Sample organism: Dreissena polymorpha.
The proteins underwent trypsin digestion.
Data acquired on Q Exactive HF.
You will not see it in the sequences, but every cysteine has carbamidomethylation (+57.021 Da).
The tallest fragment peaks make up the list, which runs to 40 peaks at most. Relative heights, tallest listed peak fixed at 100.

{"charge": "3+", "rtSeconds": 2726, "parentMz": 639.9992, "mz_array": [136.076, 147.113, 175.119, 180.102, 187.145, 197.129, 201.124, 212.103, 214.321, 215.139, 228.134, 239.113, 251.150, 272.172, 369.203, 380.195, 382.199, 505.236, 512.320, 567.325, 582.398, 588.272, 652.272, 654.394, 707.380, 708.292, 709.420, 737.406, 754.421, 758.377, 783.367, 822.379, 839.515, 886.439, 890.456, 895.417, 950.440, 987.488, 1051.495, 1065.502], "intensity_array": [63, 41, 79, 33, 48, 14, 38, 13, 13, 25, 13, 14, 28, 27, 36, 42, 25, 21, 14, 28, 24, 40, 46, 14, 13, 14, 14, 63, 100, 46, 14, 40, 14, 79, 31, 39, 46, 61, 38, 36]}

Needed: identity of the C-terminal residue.
Arginine, written R.

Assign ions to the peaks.
175.119 (y1); 505.236 (y4); 652.272 (y5); 822.379 (y7); 950.440 (y9); 1051.495 (y10); 512.320 (b4); 754.421 (b6); 707.380 (b13++); 588.272 (y5-CH4SO); 758.377 (y7-CH4SO); 886.439 (y9-CH4SO); 987.488 (y10-CH4SO); 369.203 (b6-NH3++)

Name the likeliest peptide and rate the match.
LRELQNLTGAGIM(+15.99)NSER 0.99

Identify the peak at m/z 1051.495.
The ion y10 accounts for m/z 1051.495: the last 10 residues (TGAGIMNSER), charge 1+.

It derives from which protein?
Vinculin (DPMN_012852, A0A9D4N7T8), residues 340 to 356.

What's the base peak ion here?
It is b6 at m/z 754.421: the first 6 residues (LRELQN), charge 1+.